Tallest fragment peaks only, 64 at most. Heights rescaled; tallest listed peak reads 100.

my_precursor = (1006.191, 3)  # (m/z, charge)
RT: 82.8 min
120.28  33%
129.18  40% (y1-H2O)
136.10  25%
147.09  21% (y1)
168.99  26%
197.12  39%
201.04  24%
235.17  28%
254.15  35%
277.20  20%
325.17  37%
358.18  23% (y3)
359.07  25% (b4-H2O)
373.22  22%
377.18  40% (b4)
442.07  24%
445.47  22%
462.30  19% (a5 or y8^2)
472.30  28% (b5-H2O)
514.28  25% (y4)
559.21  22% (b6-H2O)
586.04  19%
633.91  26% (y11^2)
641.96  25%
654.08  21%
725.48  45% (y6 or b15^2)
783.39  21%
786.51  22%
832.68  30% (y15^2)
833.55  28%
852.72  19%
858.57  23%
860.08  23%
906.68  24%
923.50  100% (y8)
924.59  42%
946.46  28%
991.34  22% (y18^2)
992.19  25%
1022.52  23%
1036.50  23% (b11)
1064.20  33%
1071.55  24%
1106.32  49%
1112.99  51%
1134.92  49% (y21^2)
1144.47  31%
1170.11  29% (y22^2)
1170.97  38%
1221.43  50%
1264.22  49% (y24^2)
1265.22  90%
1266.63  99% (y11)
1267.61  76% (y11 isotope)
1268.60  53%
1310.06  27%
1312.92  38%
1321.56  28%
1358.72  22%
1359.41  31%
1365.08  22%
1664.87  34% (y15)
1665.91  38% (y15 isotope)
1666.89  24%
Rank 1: AAFSLSTATVSTSQPMGLPVFPTPNRPNK
P(correct): 0.90
Alternatives: nothing close
Modified residues: none
Calculated mass: 3015.5488 Da
Matched intensity: 40%
Observed mass: 3015.551 Da
Stretches of unproven order: A1-S4, S6-T7, T9-S11, T12-Q14, P15-L18, P19-F21, P22-N25, P27-N28

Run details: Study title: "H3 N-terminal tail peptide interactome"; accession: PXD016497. Species of origin: Xenopus laevis. Recorded for this sample: material: egg extract; extract: biotinylated H3.3 N-terminal tail peptide pull-down, streptavidin beads. Digestion was done with trypsin. Measured on Orbitrap Fusion (HCD). Fragment tolerance: 0.5 m/z.